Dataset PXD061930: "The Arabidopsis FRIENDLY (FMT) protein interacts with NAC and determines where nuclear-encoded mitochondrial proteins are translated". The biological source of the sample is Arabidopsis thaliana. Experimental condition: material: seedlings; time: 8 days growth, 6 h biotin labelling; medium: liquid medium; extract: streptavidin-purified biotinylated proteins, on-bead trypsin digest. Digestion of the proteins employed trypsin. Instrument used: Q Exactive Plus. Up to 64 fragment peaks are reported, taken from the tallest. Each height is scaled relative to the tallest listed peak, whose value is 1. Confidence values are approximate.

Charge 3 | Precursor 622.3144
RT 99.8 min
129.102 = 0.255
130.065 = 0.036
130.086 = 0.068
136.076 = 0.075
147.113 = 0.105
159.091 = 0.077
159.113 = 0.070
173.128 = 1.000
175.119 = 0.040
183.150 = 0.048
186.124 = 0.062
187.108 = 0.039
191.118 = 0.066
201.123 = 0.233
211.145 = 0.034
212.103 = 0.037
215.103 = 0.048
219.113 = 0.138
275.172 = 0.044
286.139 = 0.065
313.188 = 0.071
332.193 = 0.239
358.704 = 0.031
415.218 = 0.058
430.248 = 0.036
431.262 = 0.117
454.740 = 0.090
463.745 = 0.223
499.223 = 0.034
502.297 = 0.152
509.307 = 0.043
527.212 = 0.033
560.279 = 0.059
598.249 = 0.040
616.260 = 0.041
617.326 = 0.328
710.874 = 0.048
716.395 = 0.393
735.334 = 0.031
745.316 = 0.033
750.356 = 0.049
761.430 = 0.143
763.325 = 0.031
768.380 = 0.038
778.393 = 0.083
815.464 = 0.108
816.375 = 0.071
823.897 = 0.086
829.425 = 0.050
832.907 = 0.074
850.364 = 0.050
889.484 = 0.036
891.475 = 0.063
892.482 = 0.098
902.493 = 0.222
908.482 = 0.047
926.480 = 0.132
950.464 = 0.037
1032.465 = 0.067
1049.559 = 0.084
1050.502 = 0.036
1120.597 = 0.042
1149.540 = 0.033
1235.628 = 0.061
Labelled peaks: y1+ +K at 147.113 | y2+ +Q at 275.172 | y3+ +G at 332.193 | y4+ +V at 431.262 | y5+ +A at 502.297 | y6+ +D at 617.326 | y7+ +V at 716.395 | y7++ at 358.704 | y8+ +V at 815.464 | y9+ +S at 902.493 | y10+ +F at 1049.559 | y11+ +A at 1120.597 | y12+ +D at 1235.628 | y14++ +GK at 710.874 | y15++ +N(+0.98) at 768.380 | y16++ +E at 832.907 | b2+ +SI at 201.123 | b8+ at 816.375 | b11+ +FSV at 1149.540 | y1-H2O+ at 129.102 | y1-NH3+ at 130.086 | y16-H2O++ at 823.897 | b10-H2O+ at 1032.465 | a2+ at 173.128 | internal-SV-CO at 159.113 | internal-GK at 186.124 | internal-SV at 187.108 | internal-AF-CO at 191.118 | internal-VD at 215.103 | internal-AF at 219.113 | internal-VDA at 286.139
Possible identities: {"SIEN(+0.98)GKDAFSVVDAVGQK": "98%"}
PTMs: deamidation on N4; Calculated monoisotopic mass: 1863.9214 Da; Precursor error: -0.0 ppm; Intensity explained: 69%; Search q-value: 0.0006; Precursor neutral mass: 1863.921 Da; Residues the ladder does not order: S1-I2, G5-K6